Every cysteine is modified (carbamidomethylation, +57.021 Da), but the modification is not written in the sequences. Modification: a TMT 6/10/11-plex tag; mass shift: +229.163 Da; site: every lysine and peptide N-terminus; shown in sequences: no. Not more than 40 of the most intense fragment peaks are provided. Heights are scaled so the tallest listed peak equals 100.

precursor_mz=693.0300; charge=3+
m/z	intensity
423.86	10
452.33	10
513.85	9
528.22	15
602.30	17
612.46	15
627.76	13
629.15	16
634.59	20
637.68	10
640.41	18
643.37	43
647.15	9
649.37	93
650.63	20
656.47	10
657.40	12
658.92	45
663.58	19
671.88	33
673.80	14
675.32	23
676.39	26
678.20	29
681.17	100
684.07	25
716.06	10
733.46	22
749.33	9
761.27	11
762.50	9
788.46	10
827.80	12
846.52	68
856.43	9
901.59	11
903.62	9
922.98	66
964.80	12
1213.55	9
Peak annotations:
y_6	647.15
y_7 +N	761.27
b_4	676.39
b_5 +G	733.46
b_6 +I	846.52
b_7 +G	903.62
b_10++ +GQD	602.30
b_11++ +L	658.92
b_12++ +N	716.06
b_16++	922.98
y_8-H2O	856.43
Likeliest peptide: FSLVGIGGQDLNDGNQTL, 0.90
PTMs: only the fixed ones
Chemical formula: C87[13C]4H146N23[15N]O31
Precursor mass error: -0.4 ppm
Bonds covered: 8 of 17
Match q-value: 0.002
Protein match: Plastin-3 (PLS3, P13797)
Observed mass: 2076.068 Da
Specificity: one end was not made by the enzyme
Order not shown by the fragments: F1-V4, G8-D10, D13-Q16, T17-L18

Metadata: The origin of the sample is Homo sapiens. Sample details: fraction: 17. The enzyme used for digestion was trypsin. These are CID spectra acquired on Orbitrap Fusion Lumos. Low-resolution MS/MS; allow 0.5 m/z on fragment masses.